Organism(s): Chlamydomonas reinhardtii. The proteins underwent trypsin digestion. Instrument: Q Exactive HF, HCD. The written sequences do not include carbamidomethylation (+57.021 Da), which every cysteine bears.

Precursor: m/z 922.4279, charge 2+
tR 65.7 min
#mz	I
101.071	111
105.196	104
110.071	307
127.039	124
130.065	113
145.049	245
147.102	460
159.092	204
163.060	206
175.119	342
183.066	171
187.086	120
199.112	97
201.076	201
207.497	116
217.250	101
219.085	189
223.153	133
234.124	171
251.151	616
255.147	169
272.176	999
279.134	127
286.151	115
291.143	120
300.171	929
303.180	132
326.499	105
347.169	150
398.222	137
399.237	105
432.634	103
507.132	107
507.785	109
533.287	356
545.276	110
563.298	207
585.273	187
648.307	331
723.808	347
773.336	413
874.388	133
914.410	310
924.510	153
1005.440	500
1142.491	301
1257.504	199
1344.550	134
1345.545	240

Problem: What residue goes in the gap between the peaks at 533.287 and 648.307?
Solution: The separation is 115.020, consistent with aspartate (D) at residue mass 115.027.

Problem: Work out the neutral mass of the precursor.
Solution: 1842.841 Da, calculated as (m/z − 1.00728) × 2.

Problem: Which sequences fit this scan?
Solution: WIVTSDHGNADDMVQR (confidence 0.99)

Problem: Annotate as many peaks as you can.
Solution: {"101.071": "immonium Q", "110.071": "immonium H", "159.092": "immonium W", "175.119": "y1+", "272.176": "a2+", "286.151": "y2-NH3+", "300.171": "b2+", "303.180": "y2+", "399.237": "b3+", "533.287": "y4+", "648.307": "y5+", "1005.440": "y9+", "1142.491": "y10+", "1257.504": "y11+", "1344.550": "y12+"}

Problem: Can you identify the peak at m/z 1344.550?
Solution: For m/z 1344.550, the assignment is y12+: the last 12 residues (SDHGNADDMVQR), charge 1+.